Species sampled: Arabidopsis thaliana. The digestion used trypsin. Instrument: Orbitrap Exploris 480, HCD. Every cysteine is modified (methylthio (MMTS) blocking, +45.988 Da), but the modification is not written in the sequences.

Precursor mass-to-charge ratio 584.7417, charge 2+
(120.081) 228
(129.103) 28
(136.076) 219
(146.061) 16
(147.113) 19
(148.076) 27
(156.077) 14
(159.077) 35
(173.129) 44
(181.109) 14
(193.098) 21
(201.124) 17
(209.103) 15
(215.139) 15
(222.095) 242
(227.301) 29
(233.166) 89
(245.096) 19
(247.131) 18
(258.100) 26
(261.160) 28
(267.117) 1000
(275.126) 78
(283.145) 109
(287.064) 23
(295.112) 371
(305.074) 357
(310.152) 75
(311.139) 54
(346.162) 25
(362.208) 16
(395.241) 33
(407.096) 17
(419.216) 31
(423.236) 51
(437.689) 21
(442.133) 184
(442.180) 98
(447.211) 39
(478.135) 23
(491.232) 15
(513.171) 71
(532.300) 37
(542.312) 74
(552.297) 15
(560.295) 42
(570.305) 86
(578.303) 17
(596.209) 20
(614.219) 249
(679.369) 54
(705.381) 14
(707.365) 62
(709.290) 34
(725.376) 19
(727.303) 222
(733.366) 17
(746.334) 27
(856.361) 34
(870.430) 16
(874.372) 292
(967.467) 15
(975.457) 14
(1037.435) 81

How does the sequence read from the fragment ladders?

Given a precursor m/z of 584.7417 and a charge of 2+, the neutral mass equals 1167.469 Da.

y series, C-terminal residue first, counted from water plus a proton (19.018):
y2 305.074: +286.056 = a gap that fits C(+45.99) + H (order open)
y3 442.133: +137.059 = H
y4 513.171: +71.038 = A
y5 614.219: +101.048 = T
y6 727.303: +113.084 = L/I
y7 874.372: +147.069 = F
y8 1037.435: +163.063 = Y
The whole peptide (MH+) lies 131.04 above the last y ion, matching M

b ions in order from the N-terminus, measured from a proton (1.007):
b2 295.112: +294.105 = a gap that fits F + M(+15.99), or M + Y (order open)
b3 442.180: +147.068 = F

Sequence with mass gaps: MYFLTAH(286.056 Da). Any L could be I.

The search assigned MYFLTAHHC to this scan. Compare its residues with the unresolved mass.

HC(mmts) weighs 286.056, for the gap of 286.056.
Total: 1167.466 Da calculated, 1167.469 Da from the precursor.

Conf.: confident
Fragment matches: [(305.07, "y2+"), (442.13, "y3+"), (513.17, "y4+"), (614.22, "y5+"), (727.30, "y6+"), (874.37, "y7+"), (437.69, "y7++"), (1037.44, "y8+"), (295.11, "b2+"), (442.18, "b3+"), (287.06, "y2-H2O+"), (596.21, "y5-H2O+"), (709.29, "y6-H2O+"), (856.36, "y7-H2O+"), (267.12, "a2+"), (181.11, "int(AH-CO)"), (209.10, "int(AH)"), (215.14, "int(LT)"), (233.17, "int(FL-CO)"), (247.13, "int(HH-CO)"), (261.16, "int(FL)"), (275.13, "int(HH)"), (283.15, "int(YF-CO)"), (310.15, "int(TAH)"), (311.14, "int(YF)"), (346.16, "int(AHH)"), (362.21, "int(FLT)"), (423.24, "int(LTAH)"), (447.21, "int(TAHH)"), (120.08, "F immonium"), (136.08, "Y immonium")]